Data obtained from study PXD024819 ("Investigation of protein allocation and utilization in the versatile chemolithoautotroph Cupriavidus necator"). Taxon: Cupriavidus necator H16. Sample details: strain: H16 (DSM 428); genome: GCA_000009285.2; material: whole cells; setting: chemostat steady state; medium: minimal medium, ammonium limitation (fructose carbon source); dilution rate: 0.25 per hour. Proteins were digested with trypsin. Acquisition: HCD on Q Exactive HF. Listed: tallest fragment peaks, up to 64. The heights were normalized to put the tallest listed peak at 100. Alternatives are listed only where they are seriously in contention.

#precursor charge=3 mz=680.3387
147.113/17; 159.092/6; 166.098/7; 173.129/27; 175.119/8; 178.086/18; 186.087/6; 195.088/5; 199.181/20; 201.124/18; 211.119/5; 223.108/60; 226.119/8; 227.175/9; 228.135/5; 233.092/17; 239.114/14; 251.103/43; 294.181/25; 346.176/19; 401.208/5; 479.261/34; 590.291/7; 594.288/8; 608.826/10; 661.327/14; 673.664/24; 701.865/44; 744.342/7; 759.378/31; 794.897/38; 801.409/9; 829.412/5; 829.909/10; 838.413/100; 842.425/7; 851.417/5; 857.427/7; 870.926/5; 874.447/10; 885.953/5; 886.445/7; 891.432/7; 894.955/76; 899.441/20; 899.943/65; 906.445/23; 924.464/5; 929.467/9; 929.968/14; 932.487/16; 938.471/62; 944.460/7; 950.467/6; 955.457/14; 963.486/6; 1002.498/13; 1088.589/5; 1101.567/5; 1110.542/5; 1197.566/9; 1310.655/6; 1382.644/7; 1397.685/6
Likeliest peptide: YSLSADWQRPLQDGQFK, 99%
Mods: none
Formula: C92H135N25O28
Monoisotopic mass: 2037.9908 Da
Precursor mass error: +1.7 ppm
Precursor neutral mass: 2037.994 Da
Order taken from the database: P10-Q12, G14-Q15
Fragment annotation:
147.113/17 "y1"; 159.092/6 "W immonium"; 166.098/7 "unassigned"; 173.129/27 "internal-SL-CO"; 175.119/8 "unassigned"; 178.086/18 "unassigned"; 186.087/6 "internal-GQ"; 195.088/5 "unassigned"; 199.181/20 "unassigned"; 201.124/18 "internal-SL"; 211.119/5 "unassigned"; 223.108/60 "a2"; 226.119/8 "unassigned"; 227.175/9 "unassigned"; 228.135/5 "unassigned"; 233.092/17 "b2-H2O"; 239.114/14 "unassigned"; 251.103/43 "b2"; 294.181/25 "y2"; 346.176/19 "b3-H2O"; 401.208/5 "unassigned"; 479.261/34 "y4"; 590.291/7 "unassigned"; 594.288/8 "y5"; 608.826/10 "y10 2+"; 661.327/14 "unassigned"; 673.664/24 "unassigned"; 701.865/44 "y11 2+"; 744.342/7 "unassigned"; 759.378/31 "y12 2+"; 794.897/38 "y13 2+"; 801.409/9 "unassigned"; 829.412/5 "y14-H2O 2+"; 829.909/10 "unassigned"; 838.413/100 "y14 2+"; 842.425/7 "unassigned"; 851.417/5 "unassigned"; 857.427/7 "unassigned"; 870.926/5 "unassigned"; 874.447/10 "unassigned"; 885.953/5 "y15-H2O 2+"; 886.445/7 "y15-NH3 2+"; 891.432/7 "unassigned"; 894.955/76 "y15 2+"; 899.441/20 "unassigned"; 899.943/65 "unassigned"; 906.445/23 "unassigned"; 924.464/5 "unassigned"; 929.467/9 "y16-H2O 2+"; 929.968/14 "y16-H2O 2+ M+1"; 932.487/16 "y8"; 938.471/62 "y16 2+"; 944.460/7 "unassigned"; 950.467/6 "unassigned"; 955.457/14 "unassigned"; 963.486/6 "unassigned"; 1002.498/13 "unassigned"; 1088.589/5 "y9"; 1101.567/5 "unassigned"; 1110.542/5 "unassigned"; 1197.566/9 "unassigned"; 1310.655/6 "unassigned"; 1382.644/7 "unassigned"; 1397.685/6 "unassigned"